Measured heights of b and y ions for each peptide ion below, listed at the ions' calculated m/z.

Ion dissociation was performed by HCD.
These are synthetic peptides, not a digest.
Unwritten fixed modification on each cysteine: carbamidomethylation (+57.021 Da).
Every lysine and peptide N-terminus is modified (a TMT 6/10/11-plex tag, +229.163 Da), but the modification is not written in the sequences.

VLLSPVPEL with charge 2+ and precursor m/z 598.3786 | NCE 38
[132.102,2] (y1);
[261.145,11] (y2);
[329.239,28] (b1);
[358.197,100] (y3);
[442.323,46] (b2);
[555.407,46] (b3);
[642.439,91] (b4);
[739.492,10] (b5);
[838.560,54] (b6)

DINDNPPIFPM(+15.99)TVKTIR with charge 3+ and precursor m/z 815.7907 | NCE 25
[175.119,17] (y1);
[345.197,14] (b1);
[389.251,2] (y3);
[423.292,4] (y5(2+));
[458.281,10] (b2);
[572.324,7] (b3);
[595.860,44] (y8(2+));
[669.394,21] (y9(2+));
[687.351,78] (b4);
[774.463,6] (y11(2+));
[801.394,100] (b5);
[822.989,54] (y12(2+));
[880.010,73] (y13(2+));
[898.447,6] (b6);
[937.524,6] (y14(2+));
[994.545,9] (y15(2+));
[1051.088,7] (y16(2+));
[1108.584,23] (b8);
[1136.127,12] (b16(2+));
[1190.713,36] (y8);
[1255.652,18] (b9);
[1337.781,10] (y9);
[1450.865,3] (y10);
[1547.918,7] (y11)

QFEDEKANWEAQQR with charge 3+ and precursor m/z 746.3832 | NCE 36
[120.081,3] (immonium F);
[175.119,92] (y1);
[303.178,12] (y2);
[358.229,70] (b1);
[431.236,12] (y3);
[502.273,71] (y4);
[505.297,21] (b2);
[618.337,38] (b6(2+));
[631.316,22] (y5);
[634.340,27] (b3);
[653.856,20] (b7(2+));
[680.370,35] (y9(2+));
[710.877,68] (b8(2+));
[744.891,100] (y10(2+));
[749.367,94] (b4);
[802.405,18] (y11(2+));
[803.917,31] (b9(2+));
[817.395,27] (y6);
[866.926,14] (y12(2+));
[868.438,65] (b10(2+));
[878.409,21] (b5);
[903.957,31] (b11(2+));
[931.438,26] (y7);
[940.460,45] (y13(2+));
[967.986,18] (b12(2+));
[1002.475,30] (y8);
[1032.015,50] (b13(2+))

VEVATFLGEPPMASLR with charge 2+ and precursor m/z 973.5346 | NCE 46
[175.119,29] (y1);
[288.203,6] (y2);
[329.239,44] (b1);
[375.235,7] (y3);
[446.272,6] (y4);
[458.281,100] (b2);
[557.350,38] (b3);
[628.387,33] (b4);
[674.365,7] (y6);
[729.434,30] (b5);
[771.418,77] (y7);
[876.503,14] (b6);
[957.482,5] (y9);
[989.587,6] (b7);
[1046.608,4] (b8);
[1070.566,3] (y10);
[1175.651,6] (b9);
[1318.682,4] (y12)

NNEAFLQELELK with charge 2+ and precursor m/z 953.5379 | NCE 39
[344.213,45] (b1);
[376.276,100] (y1);
[458.256,37] (b2);
[489.360,77] (y2);
[587.299,94] (b3);
[618.402,43] (y3);
[658.336,88] (b4);
[731.486,36] (y4);
[805.404,95] (b5);
[860.529,29] (y5);
[918.488,54] (b6);
[988.588,28] (y6);
[1046.547,29] (b7);
[1101.672,24] (y7);
[1175.589,34] (b8);
[1248.740,17] (y8);
[1288.673,17] (b9);
[1319.777,15] (y9);
[1417.716,18] (b10);
[1448.820,3] (y10);
[1530.800,7] (b11);
[1562.863,3] (y11)

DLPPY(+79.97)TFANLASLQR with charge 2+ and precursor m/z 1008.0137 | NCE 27
[175.119,5] (y1);
[303.178,2] (y2);
[345.197,29] (b1);
[416.262,1] (y3);
[458.281,100] (b2);
[503.294,4] (y4);
[555.334,4] (b3);
[574.331,4] (y5);
[687.415,2] (y6);
[779.377,16] (y13(2+));
[801.458,2] (y7);
[835.919,2] (y14(2+));
[872.495,1] (y8);
[1019.563,1] (y9);
[1214.570,1] (b8);
[1441.697,2] (b10);
[1460.693,4] (y12);
[1512.734,2] (b11);
[1557.746,47] (y13);
[1670.830,7] (y14);
[1840.908,1] (b14)

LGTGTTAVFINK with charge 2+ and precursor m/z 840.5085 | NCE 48
[343.254,91] (b1);
[376.276,73] (y1);
[400.276,74] (b2);
[490.319,63] (y2);
[501.323,44] (b3);
[558.345,44] (b4);
[603.403,28] (y3);
[659.393,59] (b5);
[750.471,21] (y4);
[760.440,85] (b6);
[831.477,100] (b7);
[849.540,5] (y5);
[920.577,4] (y6);
[930.546,45] (b8);
[1077.614,10] (b9)

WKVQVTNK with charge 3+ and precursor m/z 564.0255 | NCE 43
[376.276,51] (y1);
[387.257,69] (b2(2+));
[416.250,43] (b1);
[436.792,38] (b3(2+));
[490.319,47] (y2);
[500.821,100] (b4(2+));
[550.355,19] (b5(2+));
[591.366,75] (y3);
[600.879,10] (b6(2+));
[637.913,20] (y7(2+));
[657.900,9] (b7(2+));
[690.435,36] (y4);
[773.507,14] (b2);
[818.493,24] (y5);
[872.576,8] (b3);
[917.562,20] (y6);
[1000.634,9] (b4);
[1099.703,5] (b5);
[1200.750,2] (b6);
[1314.793,2] (b7)

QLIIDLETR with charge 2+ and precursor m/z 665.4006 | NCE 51
[175.119,67] (y1);
[276.167,59] (y2);
[358.229,100] (b1);
[405.209,3] (y3);
[471.313,70] (b2);
[518.293,27] (y4);
[584.397,30] (b3);
[633.320,3] (y5);
[697.481,4] (b4);
[812.508,20] (b5);
[859.488,2] (y7)

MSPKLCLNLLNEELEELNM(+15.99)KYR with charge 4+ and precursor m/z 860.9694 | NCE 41
[175.119,18] (y1);
[338.182,7] (y2);
[348.224,6] (y3(2+));
[361.211,23] (b1);
[448.243,19] (b2);
[451.780,15] (b4(2+));
[478.763,1] (y5(2+));
[508.322,16] (b5(2+));
[535.305,2] (y6(2+));
[545.295,2] (b3);
[588.338,36] (b6(2+));
[599.826,1] (y7(2+));
[644.880,20] (b7(2+));
[664.348,2] (y8(2+));
[695.440,4] (y3);
[701.901,100] (b8(2+));
[758.443,50] (b9(2+));
[809.413,2] (y17(3+));
[814.985,22] (b10(2+));
[872.007,15] (b11(2+));
[902.553,3] (b4);
[936.528,14] (b12(2+));
[956.518,3] (y5);
[998.545,2] (y20(3+));
[1001.049,17] (b13(2+));
[1057.591,3] (b14(2+));
[1069.603,3] (y6);
[1089.586,3] (b21(3+));
[1122.113,4] (b15(2+));
[1133.601,2] (y16(2+));
[1175.668,2] (b6);
[1186.634,3] (b16(2+));
[1402.795,3] (b8)